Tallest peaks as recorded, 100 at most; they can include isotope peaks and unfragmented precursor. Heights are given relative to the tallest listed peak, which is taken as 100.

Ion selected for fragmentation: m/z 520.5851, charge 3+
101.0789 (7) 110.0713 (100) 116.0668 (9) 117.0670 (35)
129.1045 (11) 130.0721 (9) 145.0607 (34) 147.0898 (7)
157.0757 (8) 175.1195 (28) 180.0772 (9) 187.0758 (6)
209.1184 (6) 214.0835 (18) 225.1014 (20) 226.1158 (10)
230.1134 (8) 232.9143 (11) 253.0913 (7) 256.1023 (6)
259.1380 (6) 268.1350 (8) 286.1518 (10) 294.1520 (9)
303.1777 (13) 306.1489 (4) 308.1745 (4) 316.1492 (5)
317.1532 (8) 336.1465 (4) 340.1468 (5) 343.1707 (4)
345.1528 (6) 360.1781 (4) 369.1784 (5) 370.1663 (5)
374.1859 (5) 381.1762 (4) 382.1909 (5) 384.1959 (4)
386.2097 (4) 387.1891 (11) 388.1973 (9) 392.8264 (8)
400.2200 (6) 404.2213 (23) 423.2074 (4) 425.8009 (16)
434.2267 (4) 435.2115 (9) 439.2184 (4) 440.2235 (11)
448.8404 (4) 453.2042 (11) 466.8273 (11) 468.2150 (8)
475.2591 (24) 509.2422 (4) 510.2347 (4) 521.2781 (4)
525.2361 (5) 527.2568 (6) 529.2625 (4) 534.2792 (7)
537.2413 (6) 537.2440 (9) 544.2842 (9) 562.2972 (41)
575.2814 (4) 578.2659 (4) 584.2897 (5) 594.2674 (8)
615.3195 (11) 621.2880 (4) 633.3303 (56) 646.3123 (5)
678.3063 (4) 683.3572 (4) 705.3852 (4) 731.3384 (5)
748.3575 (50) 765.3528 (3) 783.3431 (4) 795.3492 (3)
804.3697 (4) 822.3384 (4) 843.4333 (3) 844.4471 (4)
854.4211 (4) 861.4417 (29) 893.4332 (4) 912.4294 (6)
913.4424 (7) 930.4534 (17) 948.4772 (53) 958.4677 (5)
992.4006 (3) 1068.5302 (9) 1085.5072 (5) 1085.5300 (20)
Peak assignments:
110.07 imm. H
117.07 a2
145.06 b2
175.12 y1
214.08 b3-H2O
230.11 internal-TQ
286.15 y2-NH3
303.18 y2
316.15 internal-SLD
386.21 y3-H2O
387.19 internal-SLDA
404.22 y3
475.26 y4
544.28 y5-H2O
562.30 y5
584.29 y11-NH3²⁺
594.27 b7-H2O
615.32 y6-H2O
633.33 y6
731.34 y7-NH3
748.36 y7
843.43 y8-H2O
861.44 y8
930.45 y9-H2O
948.48 y9
1085.53 y10
First choice: SGSSGVHSLDASATQR, probability 0.99
Molecular formula: C61H102N22O26 | Calculated monoisotopic mass: 1558.7336 Da | Mass error: -0.1 ppm | Matched intensity: 57% | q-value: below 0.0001 | Protein's organism: Corynebacterium glutamicum | Precursor neutral mass: 1558.733 Da

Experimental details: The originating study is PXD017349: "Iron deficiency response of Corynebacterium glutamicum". Source species: Corynebacterium glutamicum ATCC 13032. The sample: strain: ATCC 13032; genotype: wild type; material: cells; medium: glucose minimal medium; time: late exponential phase; treatment: regular iron; dose: 36 µM iron. The protein sample was treated with trypsin for digestion. The instrument in this experiment was TripleTOF 6600.